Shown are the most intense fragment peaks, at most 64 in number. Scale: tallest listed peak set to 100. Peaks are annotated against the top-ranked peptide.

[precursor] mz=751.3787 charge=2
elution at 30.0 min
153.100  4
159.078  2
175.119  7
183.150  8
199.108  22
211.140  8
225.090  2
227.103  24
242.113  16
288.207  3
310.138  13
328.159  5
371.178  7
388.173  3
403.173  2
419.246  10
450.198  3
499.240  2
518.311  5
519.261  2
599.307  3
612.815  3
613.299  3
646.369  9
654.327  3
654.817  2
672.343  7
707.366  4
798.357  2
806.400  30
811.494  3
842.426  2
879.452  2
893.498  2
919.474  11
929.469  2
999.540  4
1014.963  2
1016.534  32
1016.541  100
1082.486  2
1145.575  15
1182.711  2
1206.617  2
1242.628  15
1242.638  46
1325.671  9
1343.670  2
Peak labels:
175.119	y1+
288.207	y2+
419.246	y3+
518.311	y4+
646.369	y5+
806.400	y6+
919.474	y7+
1016.541	y8+
1145.575	y9+
1242.638	y10+
1343.670	y11+
672.343	y11++
159.078	b2+
612.815	y10-H2O++
613.299	y10-NH3++
1325.671	y11-H2O+
242.113	b3-H2O+
199.108	internal TP
227.103	internal PE
First choice: ASTPEPLC[Carbamidomethyl]QVMLR
Estimated confidence: 99%
Formula: C63H108N18O20S2
Calculated mass: 1500.7429 Da
Intensity explained: 69%
Neutral mass: 1500.743 Da
Order not shown by the fragments: A1-S2

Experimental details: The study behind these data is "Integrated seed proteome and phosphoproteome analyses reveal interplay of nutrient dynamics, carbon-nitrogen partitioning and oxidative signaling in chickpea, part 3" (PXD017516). The origin of the sample is Cicer arietinum. Phosphoproteome study of chickpea seeds across three sequential developmental phases (nutrient synthesis, accumulation and utilization), spanning the photoheterotrophic developing seed to mature and germinating seeds. TiO2-enriched phosphopeptides from each phase were analysed in triplicate. Protease for the digest: trypsin. Spectra from TripleTOF 6600.